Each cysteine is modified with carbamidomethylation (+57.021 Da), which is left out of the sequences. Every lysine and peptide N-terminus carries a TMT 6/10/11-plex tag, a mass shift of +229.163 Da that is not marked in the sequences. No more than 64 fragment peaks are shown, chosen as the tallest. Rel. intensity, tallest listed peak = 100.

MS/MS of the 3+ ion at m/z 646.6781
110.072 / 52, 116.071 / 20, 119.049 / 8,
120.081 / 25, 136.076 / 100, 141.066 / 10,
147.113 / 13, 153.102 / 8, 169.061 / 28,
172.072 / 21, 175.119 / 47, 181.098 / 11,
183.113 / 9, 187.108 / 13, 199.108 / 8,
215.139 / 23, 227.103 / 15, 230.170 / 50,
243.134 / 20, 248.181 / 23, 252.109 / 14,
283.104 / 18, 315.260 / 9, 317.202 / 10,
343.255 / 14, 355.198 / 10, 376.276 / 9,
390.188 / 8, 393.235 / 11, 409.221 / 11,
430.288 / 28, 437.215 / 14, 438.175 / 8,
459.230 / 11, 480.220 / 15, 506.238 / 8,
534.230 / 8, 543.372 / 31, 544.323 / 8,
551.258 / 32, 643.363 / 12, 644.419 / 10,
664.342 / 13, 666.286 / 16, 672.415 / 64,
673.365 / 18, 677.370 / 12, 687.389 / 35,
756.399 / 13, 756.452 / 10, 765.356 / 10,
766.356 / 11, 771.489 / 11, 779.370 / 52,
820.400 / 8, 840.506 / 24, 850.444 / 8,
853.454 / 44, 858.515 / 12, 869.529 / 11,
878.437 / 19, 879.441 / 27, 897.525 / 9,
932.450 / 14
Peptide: SLLEVSYPM[Oxidation]ENGVVR
Match confidence: high
Also possible: none
Mods: oxidation on M9
Molecular formula: C82[13C]4H141N20[15N]O27S
Theoretical neutral mass: 1937.0131 Da
Error: -0.3 ppm
Share of listed intensity explained: 39%
Bonds covered: 11 of 14
Observed mass: 1937.012 Da
Identified fragments:
- 136.076: immonium Y
- 175.119: y(1)
- 230.170: whole tag
- 317.202: b(1)
- 430.288: b(2)
- 459.230: y(8)++
- 543.372: b(3)
- 544.323: y(5)
- 644.419: a(4)
- 672.415: b(4)
- 673.365: y(6)
- 756.399: y(7)-CH4SO
- 771.489: b(5)
- 820.400: y(7)
- 840.506: b(6)-H2O
- 853.454: y(8)-CH4SO
- 858.515: b(6)

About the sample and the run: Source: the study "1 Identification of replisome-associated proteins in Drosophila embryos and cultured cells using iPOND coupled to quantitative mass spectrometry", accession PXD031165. Organism: Drosophila melanogaster. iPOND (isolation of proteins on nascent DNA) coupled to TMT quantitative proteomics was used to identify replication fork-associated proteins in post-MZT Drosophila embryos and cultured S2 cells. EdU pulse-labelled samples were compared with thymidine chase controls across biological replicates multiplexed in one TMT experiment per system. Conditions of this sample: extract: iPOND streptavidin pull-down of EdU-labelled nascent chromatin; multiplexed conditions: EdU pulse and thymidine chase replicates. Cleaved with trypsin. Which fragmentation method? HCD.